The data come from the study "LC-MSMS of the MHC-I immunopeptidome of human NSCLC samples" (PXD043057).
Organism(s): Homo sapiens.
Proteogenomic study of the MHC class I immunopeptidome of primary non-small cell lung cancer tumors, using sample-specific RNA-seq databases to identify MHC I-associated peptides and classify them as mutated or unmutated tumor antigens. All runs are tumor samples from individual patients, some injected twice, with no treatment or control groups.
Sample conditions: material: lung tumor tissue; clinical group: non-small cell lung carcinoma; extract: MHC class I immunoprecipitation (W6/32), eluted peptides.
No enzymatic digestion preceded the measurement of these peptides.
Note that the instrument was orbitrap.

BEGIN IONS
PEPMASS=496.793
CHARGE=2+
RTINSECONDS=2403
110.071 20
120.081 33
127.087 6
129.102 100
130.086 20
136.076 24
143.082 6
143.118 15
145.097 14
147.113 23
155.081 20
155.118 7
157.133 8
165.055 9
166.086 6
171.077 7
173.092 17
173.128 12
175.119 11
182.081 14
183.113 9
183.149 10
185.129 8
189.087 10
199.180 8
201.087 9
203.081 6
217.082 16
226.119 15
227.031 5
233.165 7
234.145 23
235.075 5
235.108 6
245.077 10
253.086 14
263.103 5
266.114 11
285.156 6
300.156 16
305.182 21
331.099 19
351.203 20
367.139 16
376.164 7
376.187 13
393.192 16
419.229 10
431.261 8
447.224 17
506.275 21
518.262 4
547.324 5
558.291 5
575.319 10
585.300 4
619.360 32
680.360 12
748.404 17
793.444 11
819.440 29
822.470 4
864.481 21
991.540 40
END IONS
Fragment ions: {"imm. F": 120.081, "y1-H2O": 129.102, "y1-NH3": 130.086, "y1": 147.113, "b2-NH3": 183.113, "y2": 234.145, "ALD internal": 300.156, "y3": 305.182, "LDF internal": 376.187, "FIAS internal": 419.229, "ALDF internal": 447.224, "y5-H2O": 547.324, "b5-NH3": 558.291, "b5": 575.319, "y6": 680.360, "y7": 793.444, "y8": 864.481}
Candidate peptides:
1. KALDFIASK (almost certain)
Modifications: none
Calculated mass: 991.5702 Da
Bonds covered: 7 of 8
Observed mass: 991.571 Da
Probably mixed in: ATAELIMSR, 2+, precursor 496.27. Ions: b2 173.092, y1 175.119, y3 393.192, y4 506.275, y5 619.360, y6 748.404, y7 819.440